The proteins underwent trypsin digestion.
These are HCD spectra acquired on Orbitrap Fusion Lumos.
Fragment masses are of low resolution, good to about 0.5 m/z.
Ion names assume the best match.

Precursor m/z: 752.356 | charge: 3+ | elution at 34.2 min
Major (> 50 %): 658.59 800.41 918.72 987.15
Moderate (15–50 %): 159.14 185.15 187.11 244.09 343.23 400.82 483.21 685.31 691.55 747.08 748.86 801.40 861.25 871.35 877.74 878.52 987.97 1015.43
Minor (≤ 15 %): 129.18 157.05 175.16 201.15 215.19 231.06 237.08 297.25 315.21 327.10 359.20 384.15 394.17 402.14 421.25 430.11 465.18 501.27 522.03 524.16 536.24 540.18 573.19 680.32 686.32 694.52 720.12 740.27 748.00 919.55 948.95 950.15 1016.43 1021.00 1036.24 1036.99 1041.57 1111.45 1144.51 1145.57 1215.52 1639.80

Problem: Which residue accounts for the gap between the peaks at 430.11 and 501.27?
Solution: The residue mass of alanine (A) is 71.04, which matches the gap of 71.16.

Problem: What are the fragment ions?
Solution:
- a(2), 159.14
- b(2), 187.11
- y(2), 231.06
- b(3), 244.09
- a(4), 315.21
- b(4), 343.23
- y(3), 359.20
- y(7) 2+, 400.82
- a(5), 402.14
- b(5), 430.11
- b(6)-H2O, 483.21
- b(6), 501.27
- y(11) 2+, 573.19
- y(6)-H2O, 685.31
- y(7), 800.41
- y(7) 13C, 801.40
- y(8), 871.35
- y(18) 2+, 877.74
- b(21) 2+, 948.95
- y(10), 1015.43
- y(10) 13C, 1016.43
- b(13), 1111.45
- y(11), 1144.51
- y(11) 13C, 1145.57
- y(12), 1215.52
- y(17)-H2O, 1639.80

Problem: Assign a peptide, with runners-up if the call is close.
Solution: SVGVSAPAGGQEAEGSAPTRSQDP - 99%

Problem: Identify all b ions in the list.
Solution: b2, b3, b4, b5, b6, b13 and b21.

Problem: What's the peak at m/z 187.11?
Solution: The peak at m/z 187.11 belongs to b(2), i.e. the first 2 residues (SV), charge 1+.

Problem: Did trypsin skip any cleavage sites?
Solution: missed=1; after R20.

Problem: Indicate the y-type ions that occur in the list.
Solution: y2, y3, y7, y8, y10, y11, y12 and y18.